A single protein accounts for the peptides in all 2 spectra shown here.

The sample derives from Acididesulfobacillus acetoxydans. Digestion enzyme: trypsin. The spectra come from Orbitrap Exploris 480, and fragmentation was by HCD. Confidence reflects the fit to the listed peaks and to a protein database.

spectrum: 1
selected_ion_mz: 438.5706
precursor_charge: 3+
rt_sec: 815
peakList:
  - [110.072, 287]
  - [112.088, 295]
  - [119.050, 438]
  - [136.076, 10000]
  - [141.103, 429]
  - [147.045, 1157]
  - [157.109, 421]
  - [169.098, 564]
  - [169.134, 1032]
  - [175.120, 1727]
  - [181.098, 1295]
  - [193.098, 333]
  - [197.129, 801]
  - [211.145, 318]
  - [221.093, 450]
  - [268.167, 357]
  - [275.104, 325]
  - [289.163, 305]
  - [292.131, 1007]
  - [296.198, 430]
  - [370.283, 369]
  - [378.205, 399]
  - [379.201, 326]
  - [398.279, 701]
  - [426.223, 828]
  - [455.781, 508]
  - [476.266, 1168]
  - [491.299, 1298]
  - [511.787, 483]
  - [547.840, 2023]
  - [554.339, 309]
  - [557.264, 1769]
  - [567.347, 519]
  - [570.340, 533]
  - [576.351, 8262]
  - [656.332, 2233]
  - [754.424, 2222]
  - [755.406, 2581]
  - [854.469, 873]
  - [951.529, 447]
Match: YQAPVVVMHNR
Match probability: 0.90
Marked peaks: 110.072 imm H; 112.088 imm R-NH3; 136.076 imm Y; 141.103 internal AP-CO; 157.109 y1-H2O; 169.098 internal AP; 169.134 internal PV-CO; 175.120 y1; 197.129 internal PV; 268.167 internal APV; 275.104 b2-NH3; 289.163 y2; 292.131 b2; 296.198 internal PVV; 378.205 y6++; 426.223 y3; 476.266 y8++; 511.787 y9++; 557.264 y4; 656.332 y5; 755.406 y6; 854.469 y7; 951.529 y8

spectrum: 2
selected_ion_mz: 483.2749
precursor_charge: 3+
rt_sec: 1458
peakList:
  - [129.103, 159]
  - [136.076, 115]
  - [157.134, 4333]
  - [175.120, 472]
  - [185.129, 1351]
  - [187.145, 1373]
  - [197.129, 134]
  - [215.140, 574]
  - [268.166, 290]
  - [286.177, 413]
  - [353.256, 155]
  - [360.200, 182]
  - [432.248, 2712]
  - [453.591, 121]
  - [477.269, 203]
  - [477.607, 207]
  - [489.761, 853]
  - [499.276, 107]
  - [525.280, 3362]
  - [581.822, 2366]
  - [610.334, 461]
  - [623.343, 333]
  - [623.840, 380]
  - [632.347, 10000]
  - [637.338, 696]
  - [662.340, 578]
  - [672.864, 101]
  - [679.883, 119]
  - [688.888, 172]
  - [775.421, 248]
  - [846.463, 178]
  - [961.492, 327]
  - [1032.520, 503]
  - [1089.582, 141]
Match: AITLADAIYRGQR
Match probability: 0.99
Marked peaks: 136.076 imm Y; 157.134 a2; 175.120 y1; 185.129 b2; 187.145 internal IT-CO; 197.129 internal IT-H2O; 215.140 internal IT; 268.166 b3-H2O; 286.177 b3; 360.200 y3; 432.248 y7++; 477.269 p-H2O+++; 477.607 p-H2O+++ isotope; 489.761 y8++; 499.276 y4-NH3; 525.280 y9++; 581.822 y10++; 623.343 y11-H2O++; 623.840 y11-H2O++ isotope; 632.347 y11++; 662.340 y5-NH3; 679.883 y12-H2O++; 688.888 y12++; 775.421 y6-NH3; 846.463 y7-NH3; 961.492 y8-NH3; 1032.520 y9-NH3

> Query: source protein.
Dihydropteroate synthase (DEACI_0549, A0A8S0Y1S9).

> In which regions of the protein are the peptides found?
YQAPVVVMHNR (259-269), AITLADAIYRGQR (385-397).

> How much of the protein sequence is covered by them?
Coverage = 24/404 residues = 6%.